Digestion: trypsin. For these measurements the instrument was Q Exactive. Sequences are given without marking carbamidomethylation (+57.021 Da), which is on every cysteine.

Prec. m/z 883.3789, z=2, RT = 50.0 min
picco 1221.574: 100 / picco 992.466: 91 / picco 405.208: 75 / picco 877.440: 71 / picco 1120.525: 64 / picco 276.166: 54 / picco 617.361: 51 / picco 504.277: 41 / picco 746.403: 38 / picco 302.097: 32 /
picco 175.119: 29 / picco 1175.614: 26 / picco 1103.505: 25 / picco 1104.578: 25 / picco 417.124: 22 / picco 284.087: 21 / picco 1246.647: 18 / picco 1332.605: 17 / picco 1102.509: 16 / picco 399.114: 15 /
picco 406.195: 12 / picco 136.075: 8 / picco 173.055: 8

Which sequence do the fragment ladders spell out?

A neutral mass of 1764.743 Da follows from the precursor at m/z 883.3789 with charge 2+.

Beginning at water plus a proton (19.018), read the y ions from the C-terminus:
y1 175.119: +156.101 = R
y2 276.166: +101.047 = T
y3 405.208: +129.042 = E
y4 504.277: +99.069 = V
y5 617.361: +113.084 = L/I
y6 746.403: +129.042 = E
y7 877.440: +131.037 = M
y8 992.466: +115.026 = D
y9 1120.525: +128.059 = Q
y10 1221.574: +101.049 = T
Step from the final y ion to the whole peptide (MH+): 544.18 = residues not identified by this step

Reading from the N-terminal end, the b series starts at a proton (1.007):
b2 173.055: +172.048 = perhaps D + G (order unknown)
b3 302.097: +129.042 = E
b4 417.124: +115.027 = D

Across the two ladders, b 417.124 to the complement of y 1221.574: 128.06 = Q

So far the sequence reads [172.048 Da]EDQTQDMELVETR, with masses in place of the unread parts. L stands for leucine or isoleucine, which have the same mass.

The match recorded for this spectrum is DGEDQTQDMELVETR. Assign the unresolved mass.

Gap 172.048 -> DG (172.048)
Whole peptide: calculated 1764.747 Da, measured 1764.743.

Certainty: very high
What each peak is: 173.055 = b2+, 175.119 = y1+, 276.166 = y2+, 284.087 = b3-H2O+, 302.097 = b3+, 399.114 = b4-H2O+, 405.208 = y3+, 417.124 = b4+, 504.277 = y4+, 617.361 = y5+, 746.403 = y6+, 877.440 = y7+, 992.466 = y8+, 1102.509 = y9-H2O+, 1103.505 = y9-NH3+, 1120.525 = y9+, 1221.574 = y10+, 1332.605 = y11-NH3+